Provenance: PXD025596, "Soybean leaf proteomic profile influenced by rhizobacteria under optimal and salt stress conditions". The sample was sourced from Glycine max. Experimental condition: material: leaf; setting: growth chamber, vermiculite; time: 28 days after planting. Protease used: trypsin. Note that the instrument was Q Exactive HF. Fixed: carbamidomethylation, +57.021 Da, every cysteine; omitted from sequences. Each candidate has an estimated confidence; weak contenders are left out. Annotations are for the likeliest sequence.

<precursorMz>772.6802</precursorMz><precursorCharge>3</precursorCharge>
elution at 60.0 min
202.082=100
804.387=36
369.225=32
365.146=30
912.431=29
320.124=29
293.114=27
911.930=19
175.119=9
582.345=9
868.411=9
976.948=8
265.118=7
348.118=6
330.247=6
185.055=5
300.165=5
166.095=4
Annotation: {"y1": 175.119, "b2-NH3": 185.055, "b2": 202.082, "internal YE-CO": 265.118, "internal YE": 293.114, "b3-NH3": 348.118, "b3": 365.146, "y3": 369.225, "y5": 582.345, "y16++": 804.387, "y17++": 868.411, "y18++": 911.930, "y18++ isotope": 912.431}
Peptide candidates:
1) SNYESQGGGGGVEYGYEGRPPR (90%)
Modified residues: none
Monoisotopic mass: 2315.0203 Da
Precursor error: -0.7 ppm
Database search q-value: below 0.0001
From protein: Uncharacterized protein (LOC100802570, I1N675)
Position in protein: 286-307
Neutral mass: 2315.019 Da